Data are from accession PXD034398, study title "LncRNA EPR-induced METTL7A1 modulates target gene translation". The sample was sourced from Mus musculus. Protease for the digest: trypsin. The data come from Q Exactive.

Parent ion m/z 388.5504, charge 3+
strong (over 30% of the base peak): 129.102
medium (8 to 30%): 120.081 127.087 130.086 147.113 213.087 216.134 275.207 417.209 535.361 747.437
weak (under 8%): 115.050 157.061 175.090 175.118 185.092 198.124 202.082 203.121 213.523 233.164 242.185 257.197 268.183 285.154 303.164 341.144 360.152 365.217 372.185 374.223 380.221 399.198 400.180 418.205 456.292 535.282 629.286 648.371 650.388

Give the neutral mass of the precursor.
1162.629 Da, obtained as 3 × (m/z − 1.00728).

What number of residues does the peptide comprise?
The peptide has 10 residues.

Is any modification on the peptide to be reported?
No modifications to list.

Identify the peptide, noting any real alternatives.
#1 SKSNPDFLKK, probability 99%

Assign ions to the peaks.
immonium F (120.081) | y1-H2O (129.102) | y1-NH3 (130.086) | y1 (147.113) | internal-PD-CO (185.092) | b2-H2O (198.124) | internal-SN (202.082) | internal-PD (213.087) | b2 (216.134) | internal-LK (242.185) | y2-H2O (257.197) | y4++ (268.183) | y2 (275.207) | b3-H2O (285.154) | b3 (303.164) | internal-PDF (360.152) | y6-H2O++ (365.217) | y6++ (374.223) | b4-H2O (399.198) | b4-NH3 (400.180) | b4 (417.209) | y4 (535.361) | b6 (629.286) | y5 (650.388) | y6 (747.437)

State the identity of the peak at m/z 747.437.
m/z 747.437 is y6: the last 6 residues (PDFLKK), charge 1+.